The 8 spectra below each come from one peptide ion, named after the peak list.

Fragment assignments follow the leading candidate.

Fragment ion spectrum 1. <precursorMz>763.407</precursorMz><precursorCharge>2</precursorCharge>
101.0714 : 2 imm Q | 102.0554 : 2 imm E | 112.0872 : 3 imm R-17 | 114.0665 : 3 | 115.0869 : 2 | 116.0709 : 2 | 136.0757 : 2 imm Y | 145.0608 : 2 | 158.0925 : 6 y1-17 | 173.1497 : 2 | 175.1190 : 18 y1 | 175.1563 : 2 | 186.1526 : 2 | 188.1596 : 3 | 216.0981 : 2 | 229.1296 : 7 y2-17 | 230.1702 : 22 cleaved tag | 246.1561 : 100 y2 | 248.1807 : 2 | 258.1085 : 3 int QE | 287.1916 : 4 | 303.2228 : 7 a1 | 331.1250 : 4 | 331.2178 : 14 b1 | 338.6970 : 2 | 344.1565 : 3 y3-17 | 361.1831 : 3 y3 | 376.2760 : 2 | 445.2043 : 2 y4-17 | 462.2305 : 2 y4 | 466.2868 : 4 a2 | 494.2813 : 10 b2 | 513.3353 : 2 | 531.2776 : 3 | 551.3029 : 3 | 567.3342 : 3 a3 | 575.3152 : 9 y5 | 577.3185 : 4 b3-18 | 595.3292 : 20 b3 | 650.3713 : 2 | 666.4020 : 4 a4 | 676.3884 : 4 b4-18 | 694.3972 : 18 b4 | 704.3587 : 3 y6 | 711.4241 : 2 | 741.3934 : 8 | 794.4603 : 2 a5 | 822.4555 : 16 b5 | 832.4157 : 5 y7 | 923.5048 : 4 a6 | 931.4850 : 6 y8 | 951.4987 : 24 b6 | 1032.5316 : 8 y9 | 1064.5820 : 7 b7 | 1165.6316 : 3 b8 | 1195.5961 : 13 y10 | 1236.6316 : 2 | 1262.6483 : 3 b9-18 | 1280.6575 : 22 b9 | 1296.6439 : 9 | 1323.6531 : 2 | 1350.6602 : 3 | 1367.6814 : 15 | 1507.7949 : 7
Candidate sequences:
- (tmt)-TYTVQELTDAR: 99%
Mods: a TMT 6/10/11-plex tag on the N-terminus

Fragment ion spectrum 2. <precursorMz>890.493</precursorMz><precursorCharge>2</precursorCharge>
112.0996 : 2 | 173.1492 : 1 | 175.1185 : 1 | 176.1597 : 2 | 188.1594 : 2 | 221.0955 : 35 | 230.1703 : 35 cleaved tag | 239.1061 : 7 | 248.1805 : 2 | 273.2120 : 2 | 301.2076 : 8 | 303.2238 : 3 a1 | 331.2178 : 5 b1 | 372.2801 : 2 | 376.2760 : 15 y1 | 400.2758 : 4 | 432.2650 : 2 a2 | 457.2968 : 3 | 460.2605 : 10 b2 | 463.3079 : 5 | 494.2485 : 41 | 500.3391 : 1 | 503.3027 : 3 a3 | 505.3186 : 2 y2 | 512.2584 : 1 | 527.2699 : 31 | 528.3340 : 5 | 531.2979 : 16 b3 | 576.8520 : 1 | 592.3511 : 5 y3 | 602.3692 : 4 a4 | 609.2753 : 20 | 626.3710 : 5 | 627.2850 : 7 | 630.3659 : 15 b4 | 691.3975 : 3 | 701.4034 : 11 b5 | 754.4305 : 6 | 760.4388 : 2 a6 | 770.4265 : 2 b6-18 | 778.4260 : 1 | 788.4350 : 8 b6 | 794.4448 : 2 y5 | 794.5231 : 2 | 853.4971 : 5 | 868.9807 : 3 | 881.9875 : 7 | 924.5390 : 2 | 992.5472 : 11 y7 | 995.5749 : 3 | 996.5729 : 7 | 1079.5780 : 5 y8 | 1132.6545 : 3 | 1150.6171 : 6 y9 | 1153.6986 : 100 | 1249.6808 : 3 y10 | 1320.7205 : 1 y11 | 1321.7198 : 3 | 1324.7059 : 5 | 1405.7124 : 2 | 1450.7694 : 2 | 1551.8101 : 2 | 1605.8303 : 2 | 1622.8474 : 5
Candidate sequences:
- (tmt)-TEAVASPTTTSEK(tmt): 99%
Mods: a TMT 6/10/11-plex tag on the N-terminus and a TMT 6/10/11-plex tag on K13

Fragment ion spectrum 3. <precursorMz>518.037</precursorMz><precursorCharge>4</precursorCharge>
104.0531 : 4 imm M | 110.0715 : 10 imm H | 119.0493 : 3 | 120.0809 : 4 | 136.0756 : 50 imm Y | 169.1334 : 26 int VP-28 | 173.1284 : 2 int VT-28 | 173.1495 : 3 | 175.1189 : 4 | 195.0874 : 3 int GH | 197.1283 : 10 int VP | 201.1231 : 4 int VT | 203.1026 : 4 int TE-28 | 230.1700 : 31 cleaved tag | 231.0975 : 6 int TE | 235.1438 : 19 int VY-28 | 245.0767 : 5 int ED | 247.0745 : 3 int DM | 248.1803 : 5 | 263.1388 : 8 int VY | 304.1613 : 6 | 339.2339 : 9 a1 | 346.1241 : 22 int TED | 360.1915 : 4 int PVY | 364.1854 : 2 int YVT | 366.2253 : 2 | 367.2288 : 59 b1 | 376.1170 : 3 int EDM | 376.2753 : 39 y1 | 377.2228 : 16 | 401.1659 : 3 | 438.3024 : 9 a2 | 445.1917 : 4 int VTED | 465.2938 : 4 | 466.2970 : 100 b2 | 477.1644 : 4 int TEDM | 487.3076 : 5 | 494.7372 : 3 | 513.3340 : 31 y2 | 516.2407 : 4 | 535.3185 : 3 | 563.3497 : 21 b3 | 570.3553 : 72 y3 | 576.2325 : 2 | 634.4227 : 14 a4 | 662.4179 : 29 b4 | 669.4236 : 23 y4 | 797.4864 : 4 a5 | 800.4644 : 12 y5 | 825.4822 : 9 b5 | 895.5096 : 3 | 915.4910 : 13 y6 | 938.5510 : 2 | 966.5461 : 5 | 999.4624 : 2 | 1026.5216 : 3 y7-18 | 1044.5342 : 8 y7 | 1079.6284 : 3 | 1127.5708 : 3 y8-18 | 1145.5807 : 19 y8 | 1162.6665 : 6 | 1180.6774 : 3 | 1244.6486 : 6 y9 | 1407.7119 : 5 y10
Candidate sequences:
- (tmt)-HVPVYVTEDMVGHK(tmt): 99%
Mods: a TMT 6/10/11-plex tag on the N-terminus and a TMT 6/10/11-plex tag on K14

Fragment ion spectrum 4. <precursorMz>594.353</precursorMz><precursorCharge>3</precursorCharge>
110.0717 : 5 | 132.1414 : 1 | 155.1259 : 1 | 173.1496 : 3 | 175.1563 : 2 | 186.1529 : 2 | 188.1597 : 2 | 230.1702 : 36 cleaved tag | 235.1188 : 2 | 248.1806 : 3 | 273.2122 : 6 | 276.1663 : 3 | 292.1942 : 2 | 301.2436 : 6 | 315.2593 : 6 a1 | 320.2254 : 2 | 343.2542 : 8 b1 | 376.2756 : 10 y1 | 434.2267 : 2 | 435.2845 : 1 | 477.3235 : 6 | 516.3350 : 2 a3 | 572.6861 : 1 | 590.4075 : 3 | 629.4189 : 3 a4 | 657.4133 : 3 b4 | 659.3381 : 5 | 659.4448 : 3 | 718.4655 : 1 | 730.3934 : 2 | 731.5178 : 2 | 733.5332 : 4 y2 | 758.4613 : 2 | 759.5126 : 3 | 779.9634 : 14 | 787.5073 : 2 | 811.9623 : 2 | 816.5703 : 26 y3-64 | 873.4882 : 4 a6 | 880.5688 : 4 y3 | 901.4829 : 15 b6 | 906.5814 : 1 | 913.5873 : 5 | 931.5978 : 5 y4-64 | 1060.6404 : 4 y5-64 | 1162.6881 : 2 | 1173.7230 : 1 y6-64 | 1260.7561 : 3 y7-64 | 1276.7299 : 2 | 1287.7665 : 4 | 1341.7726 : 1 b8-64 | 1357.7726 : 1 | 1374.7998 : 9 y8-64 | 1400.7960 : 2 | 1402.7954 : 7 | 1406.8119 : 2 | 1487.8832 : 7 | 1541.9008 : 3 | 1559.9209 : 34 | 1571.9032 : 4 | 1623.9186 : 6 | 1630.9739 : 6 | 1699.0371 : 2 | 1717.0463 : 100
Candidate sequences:
- (tmt)-LNSIEDM(ox)K(tmt)K(tmt): 90%
Mods: a TMT 6/10/11-plex tag on the N-terminus, oxidation on M7, a TMT 6/10/11-plex tag on K8 and a TMT 6/10/11-plex tag on K9

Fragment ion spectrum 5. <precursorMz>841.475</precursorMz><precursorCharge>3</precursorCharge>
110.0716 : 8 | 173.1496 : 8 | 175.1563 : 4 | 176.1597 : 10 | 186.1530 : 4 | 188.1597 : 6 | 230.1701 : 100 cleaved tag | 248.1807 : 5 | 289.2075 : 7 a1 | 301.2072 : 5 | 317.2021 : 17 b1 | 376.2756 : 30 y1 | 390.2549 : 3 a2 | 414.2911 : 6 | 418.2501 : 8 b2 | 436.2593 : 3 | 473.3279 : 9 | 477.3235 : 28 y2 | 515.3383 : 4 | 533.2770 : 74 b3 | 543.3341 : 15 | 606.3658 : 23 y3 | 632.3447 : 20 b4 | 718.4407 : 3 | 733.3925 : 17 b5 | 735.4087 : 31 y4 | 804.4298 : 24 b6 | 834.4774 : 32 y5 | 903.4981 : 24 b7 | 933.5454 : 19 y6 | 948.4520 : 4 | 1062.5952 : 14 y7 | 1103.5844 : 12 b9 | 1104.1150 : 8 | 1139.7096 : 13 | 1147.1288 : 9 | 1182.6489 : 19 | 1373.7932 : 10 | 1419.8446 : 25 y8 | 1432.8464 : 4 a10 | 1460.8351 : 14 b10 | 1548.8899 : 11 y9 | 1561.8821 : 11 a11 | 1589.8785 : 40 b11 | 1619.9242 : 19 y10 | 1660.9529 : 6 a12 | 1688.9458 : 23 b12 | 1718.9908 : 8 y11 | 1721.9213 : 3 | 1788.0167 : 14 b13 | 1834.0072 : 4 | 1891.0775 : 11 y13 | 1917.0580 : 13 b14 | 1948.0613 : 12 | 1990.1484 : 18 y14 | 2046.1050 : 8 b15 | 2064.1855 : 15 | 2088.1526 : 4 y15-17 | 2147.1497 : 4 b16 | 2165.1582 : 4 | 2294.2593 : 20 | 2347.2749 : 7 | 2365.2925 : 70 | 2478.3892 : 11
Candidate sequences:
- (tmt)-STDVTAVAEK(tmt)EVVEETK(tmt): 99%
Mods: a TMT 6/10/11-plex tag on the N-terminus, a TMT 6/10/11-plex tag on K10 and a TMT 6/10/11-plex tag on K17

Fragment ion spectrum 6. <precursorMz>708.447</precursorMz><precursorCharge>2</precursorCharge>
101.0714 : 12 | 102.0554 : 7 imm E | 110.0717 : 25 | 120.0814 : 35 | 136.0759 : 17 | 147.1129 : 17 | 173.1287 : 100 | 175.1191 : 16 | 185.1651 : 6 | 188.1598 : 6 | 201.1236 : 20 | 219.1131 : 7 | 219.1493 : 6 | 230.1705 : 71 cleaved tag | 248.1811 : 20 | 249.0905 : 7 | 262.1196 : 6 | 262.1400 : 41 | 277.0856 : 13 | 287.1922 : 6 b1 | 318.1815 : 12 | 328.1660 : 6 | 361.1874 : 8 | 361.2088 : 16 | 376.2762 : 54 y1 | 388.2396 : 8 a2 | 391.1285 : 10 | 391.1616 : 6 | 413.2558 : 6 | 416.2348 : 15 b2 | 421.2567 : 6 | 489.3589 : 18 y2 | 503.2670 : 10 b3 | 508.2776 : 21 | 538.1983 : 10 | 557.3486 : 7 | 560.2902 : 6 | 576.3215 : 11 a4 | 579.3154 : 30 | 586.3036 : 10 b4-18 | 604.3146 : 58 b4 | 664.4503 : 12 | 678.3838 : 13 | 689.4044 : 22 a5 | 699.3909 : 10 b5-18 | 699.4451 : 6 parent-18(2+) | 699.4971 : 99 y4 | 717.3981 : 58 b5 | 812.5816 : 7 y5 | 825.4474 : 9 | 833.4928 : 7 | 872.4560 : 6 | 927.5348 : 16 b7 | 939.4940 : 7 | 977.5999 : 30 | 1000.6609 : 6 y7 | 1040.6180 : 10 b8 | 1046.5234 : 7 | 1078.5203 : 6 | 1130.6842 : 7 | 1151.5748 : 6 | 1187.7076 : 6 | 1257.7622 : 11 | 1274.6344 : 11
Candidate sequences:
- (tmt)-GESTIPLIK(tmt): 99%
Mods: a TMT 6/10/11-plex tag on the N-terminus and a TMT 6/10/11-plex tag on K9

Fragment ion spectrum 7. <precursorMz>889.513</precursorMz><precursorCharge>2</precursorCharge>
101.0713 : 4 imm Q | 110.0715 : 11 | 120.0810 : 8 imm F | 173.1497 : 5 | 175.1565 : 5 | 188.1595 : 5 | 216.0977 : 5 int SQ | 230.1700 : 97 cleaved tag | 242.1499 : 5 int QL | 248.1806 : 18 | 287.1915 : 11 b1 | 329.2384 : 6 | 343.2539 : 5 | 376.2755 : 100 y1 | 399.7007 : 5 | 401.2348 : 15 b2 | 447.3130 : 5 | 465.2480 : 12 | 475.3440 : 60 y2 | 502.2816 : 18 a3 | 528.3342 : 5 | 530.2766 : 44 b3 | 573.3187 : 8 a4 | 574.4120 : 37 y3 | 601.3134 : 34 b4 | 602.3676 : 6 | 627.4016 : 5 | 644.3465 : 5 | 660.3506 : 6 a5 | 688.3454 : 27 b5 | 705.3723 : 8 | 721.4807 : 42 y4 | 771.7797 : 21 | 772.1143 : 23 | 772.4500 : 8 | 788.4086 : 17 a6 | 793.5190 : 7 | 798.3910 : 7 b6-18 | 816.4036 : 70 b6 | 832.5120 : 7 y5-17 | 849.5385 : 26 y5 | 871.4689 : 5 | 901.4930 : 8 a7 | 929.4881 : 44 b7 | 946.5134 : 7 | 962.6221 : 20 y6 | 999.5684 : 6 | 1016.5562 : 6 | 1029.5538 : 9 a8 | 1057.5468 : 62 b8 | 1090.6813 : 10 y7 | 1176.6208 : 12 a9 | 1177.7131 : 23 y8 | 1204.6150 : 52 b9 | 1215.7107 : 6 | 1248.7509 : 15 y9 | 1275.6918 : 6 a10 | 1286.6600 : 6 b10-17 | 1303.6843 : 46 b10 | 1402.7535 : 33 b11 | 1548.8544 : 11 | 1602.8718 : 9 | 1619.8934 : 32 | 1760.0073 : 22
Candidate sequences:
- (tmt)-GNEASQLQFVVK(tmt): 99%
Mods: a TMT 6/10/11-plex tag on the N-terminus and a TMT 6/10/11-plex tag on K12

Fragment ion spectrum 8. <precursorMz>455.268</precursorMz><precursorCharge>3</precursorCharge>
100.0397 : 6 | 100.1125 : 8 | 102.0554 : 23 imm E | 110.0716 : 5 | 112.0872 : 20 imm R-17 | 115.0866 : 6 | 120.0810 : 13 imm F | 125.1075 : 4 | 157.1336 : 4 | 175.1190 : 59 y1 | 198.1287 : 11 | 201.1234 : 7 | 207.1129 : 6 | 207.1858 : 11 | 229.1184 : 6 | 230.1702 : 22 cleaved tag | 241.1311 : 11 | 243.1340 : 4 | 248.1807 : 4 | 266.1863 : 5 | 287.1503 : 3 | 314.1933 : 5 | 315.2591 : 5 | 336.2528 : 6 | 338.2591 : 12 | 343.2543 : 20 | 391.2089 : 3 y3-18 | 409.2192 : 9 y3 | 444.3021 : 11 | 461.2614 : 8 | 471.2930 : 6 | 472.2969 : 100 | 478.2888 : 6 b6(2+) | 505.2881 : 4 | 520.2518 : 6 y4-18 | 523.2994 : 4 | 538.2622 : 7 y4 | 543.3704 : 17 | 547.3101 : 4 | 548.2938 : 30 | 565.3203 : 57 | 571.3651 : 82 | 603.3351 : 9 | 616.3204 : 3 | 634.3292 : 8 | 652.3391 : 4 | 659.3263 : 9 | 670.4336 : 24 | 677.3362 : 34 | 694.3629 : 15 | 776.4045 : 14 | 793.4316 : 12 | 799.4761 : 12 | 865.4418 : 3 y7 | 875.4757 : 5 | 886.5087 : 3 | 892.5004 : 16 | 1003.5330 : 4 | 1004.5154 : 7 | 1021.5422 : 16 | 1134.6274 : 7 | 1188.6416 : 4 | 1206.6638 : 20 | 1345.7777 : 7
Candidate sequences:
- (tmt)-RLEVVESFR: 85%
- (tmt)-LREVVESFR: 5%
These differ by one swap of neighbours.
Mods: a TMT 6/10/11-plex tag on the N-terminus

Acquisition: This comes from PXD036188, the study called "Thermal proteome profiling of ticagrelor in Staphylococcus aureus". Sample source (organism): Staphylococcus aureus. Cells or lysate treated with ticagrelor doses, heated across a temperature range; soluble protein collected, processed by modified SP3, trypsin-digested, TMT-labelled, analysed by shotgun LC-MS/MS on a Q Exactive Orbitrap. Enzyme: trypsin. Measured on Q Exactive.